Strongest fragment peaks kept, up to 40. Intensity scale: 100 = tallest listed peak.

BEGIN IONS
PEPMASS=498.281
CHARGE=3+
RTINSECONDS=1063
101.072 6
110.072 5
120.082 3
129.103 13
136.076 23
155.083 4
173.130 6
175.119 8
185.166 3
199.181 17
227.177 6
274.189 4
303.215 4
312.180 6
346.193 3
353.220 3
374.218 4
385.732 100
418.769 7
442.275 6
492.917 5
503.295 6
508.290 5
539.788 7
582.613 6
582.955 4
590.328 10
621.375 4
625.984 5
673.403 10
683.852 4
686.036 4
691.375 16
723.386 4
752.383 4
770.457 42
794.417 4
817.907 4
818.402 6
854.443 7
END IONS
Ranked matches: {"QGLVQLYTGNSKGK": "tentative, 60%", "anything else": "tentative, 40%"}
Measured neutral mass: 1491.821 Da
Matched peaks:
101.07: a1
129.10: y1-H2O
136.08: imm. Y
346.19: y7++
508.29: b5-H2O
539.79: y10-NH3++
590.33: y6
621.38: b6-H2O
691.38: y7
854.44: y8

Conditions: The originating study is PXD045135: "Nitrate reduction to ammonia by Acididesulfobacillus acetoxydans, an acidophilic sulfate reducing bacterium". Origin (species): Acididesulfobacillus acetoxydans. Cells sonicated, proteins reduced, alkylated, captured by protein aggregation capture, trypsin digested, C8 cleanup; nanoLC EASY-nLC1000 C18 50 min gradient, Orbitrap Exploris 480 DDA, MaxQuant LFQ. Conditions of this sample: strain: DSM 29876; material: cells; medium: anoxic basal medium with glycerol and yeast extract; time: mid-exponential phase; treatment: sulfate as electron acceptor (20 mM sulfate). Enzyme: trypsin. Mass spectrometer Orbitrap Exploris 480, fragmentation HCD.